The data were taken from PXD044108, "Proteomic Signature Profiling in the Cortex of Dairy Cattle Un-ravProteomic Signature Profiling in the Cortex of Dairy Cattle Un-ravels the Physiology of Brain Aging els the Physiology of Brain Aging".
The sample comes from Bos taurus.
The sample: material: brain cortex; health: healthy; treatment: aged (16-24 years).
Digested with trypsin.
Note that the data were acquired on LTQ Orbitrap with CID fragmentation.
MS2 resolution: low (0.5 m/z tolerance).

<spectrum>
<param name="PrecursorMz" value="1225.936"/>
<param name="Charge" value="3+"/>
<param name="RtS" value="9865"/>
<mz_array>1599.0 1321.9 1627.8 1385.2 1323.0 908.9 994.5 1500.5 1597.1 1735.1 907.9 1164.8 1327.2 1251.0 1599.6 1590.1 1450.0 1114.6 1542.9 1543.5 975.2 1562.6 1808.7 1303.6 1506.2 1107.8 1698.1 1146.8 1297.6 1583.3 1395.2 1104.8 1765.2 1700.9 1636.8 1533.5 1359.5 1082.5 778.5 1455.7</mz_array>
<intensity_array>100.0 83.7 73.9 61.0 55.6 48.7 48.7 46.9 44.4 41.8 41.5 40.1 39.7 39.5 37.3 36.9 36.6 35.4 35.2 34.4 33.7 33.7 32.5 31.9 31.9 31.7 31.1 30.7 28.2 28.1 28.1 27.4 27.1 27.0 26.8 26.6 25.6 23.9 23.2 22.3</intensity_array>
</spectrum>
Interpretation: ISEQPLEEREDEELEN[Deamidated]TALQATEIEWLGFQK
Certainty: 45%
Close rivals: ISEQPLEEREDEELENTALQATEIEWLGFQK as its M+1 isotope (prob. 40%)
Deamidation and a 13C precursor both add about 1 Da.
Protein match: Ermin (ERMN, Q3ZBR9); Location: 133-163; Species: Bos taurus; Precursor neutral mass: 3674.786 Da
Assignments, taking the likeliest candidate: [(778.5, "y6"), (907.9, "y7 +E"), (1251.0, "y10 +TEI"), (1321.9, "y11 +A"), (1735.1, "y15"), (1297.6, "y22++"), (1082.5, "b9"), (1455.7, "b12 +EDE"), (1698.1, "b14 +EL"), (1385.2, "b24++"), (1542.9, "b26++ +EW"), (1599.6, "b27++ +L"), (1627.8, "b28++ +G"), (1450.0, "y12 or b25++"), (1323.0, "y11 M+1")]